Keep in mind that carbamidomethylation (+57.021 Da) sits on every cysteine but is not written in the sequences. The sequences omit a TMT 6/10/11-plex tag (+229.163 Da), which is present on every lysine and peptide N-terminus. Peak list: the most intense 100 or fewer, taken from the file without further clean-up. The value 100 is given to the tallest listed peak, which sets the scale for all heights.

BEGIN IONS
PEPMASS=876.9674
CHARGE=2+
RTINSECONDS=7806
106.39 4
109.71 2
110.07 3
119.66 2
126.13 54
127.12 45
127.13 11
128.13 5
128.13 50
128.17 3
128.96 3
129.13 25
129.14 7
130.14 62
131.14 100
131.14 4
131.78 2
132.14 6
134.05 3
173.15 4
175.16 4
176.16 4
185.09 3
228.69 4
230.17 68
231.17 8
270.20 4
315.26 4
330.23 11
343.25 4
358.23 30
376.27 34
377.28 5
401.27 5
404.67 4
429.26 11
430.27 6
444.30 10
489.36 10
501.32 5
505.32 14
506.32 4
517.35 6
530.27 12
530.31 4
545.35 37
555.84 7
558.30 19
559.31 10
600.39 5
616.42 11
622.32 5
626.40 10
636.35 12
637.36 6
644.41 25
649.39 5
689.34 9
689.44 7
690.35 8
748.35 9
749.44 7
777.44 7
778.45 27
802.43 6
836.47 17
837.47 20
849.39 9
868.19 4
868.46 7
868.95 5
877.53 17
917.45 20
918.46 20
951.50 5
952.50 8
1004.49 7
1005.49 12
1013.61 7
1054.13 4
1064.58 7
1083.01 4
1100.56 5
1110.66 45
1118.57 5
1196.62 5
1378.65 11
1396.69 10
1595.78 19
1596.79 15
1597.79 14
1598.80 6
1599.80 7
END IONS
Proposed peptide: QAEMLDSLMEK 99%
Modifications: only the fixed ones; Calculated monoisotopic mass: 1751.9203 Da; Error: -0.1 ppm; Intensity explained: 60%; Bonds covered: 10 of 10; Protein's organism: Felis catus
Assigned peaks:
126.13: reporter ion
127.12: reporter ion
127.13: reporter ion
128.13: reporter ion
128.13: reporter ion
129.13: reporter ion
129.14: reporter ion
130.14: reporter ion
131.14: reporter ion
131.14: reporter ion
132.14: reporter ion isotope
230.17: tag ion
231.17: tag ion isotope
330.23: a1
358.23: b1
376.27: y1
377.28: y1 isotope
401.27: a2
429.26: b2
430.27: b2 isotope
505.32: y2
506.32: y2 isotope
530.31: a3
558.30: b3
559.31: b3 isotope
636.35: y3
637.36: y3 isotope
689.34: b4
749.44: y4
802.43: b5
836.47: y5
868.46: p-NH3++
917.45: b6
918.46: b6 isotope
951.50: y6
1004.49: b7
1064.58: y7
1378.65: y10-NH3
Probable second peptide in the scan: LTTVPPNIAELK, charge 2, m/z 877.54; its peaks: b2 444.30, y2 489.36, b3 545.35, b4 644.41, y4 689.44, y7 1013.61, y8 1110.66

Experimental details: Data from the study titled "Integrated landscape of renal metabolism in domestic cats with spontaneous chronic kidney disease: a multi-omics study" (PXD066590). Source species: Felis catus. Sample conditions: material: kidney cortex. The proteins were cleaved with trypsin. MS/MS acquired on Orbitrap Fusion Lumos.